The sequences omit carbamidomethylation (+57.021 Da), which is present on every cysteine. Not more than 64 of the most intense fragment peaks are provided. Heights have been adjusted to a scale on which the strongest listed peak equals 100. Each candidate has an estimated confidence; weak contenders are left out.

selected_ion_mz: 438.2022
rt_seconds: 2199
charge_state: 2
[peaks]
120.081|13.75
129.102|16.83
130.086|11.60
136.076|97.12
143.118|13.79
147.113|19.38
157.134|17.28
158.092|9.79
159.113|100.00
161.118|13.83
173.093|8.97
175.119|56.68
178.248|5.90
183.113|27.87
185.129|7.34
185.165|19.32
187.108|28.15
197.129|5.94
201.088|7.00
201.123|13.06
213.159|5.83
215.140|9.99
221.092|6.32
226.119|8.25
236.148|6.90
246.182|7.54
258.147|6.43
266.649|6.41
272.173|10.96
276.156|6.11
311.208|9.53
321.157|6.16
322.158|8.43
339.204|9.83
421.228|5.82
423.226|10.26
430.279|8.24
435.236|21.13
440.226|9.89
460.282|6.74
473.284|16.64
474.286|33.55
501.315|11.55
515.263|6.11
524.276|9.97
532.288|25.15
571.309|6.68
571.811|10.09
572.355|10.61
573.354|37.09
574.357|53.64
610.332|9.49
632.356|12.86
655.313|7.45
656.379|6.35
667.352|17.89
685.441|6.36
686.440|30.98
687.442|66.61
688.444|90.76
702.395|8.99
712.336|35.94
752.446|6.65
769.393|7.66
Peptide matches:
1. YGMTFEK | very high
Elemental formula: C40H58N8O12S
Calculated mass: 874.3895 Da
Precursor mass error: +0.4 ppm
Measured neutral mass: 874.390 Da
Order taken from the database: none
Fragment ions: 147.113 (y1), 276.156 (y2), 423.226 (y3), 524.276 (y4), 655.313 (y5), 712.336 (y6), 221.092 (b2), 129.102 (y1-H2O), 130.086 (y1-NH3), 258.147 (y2-H2O), 120.081 (F immonium), 136.076 (Y immonium)
Likely also present: GLARPDGLPPYR/3 at m/z 437.91, with 175.119 (y1), 435.236 (y3), 532.288 (y4), 610.332 (b6), 667.352 (b7), 702.395 (y6)

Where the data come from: The sample under study is from Moorella thermoacetica ATCC 39073. The sample: strain: ATCC 39073. Enzyme: trypsin. MS/MS on Orbitrap Fusion Lumos, fragmentation by HCD.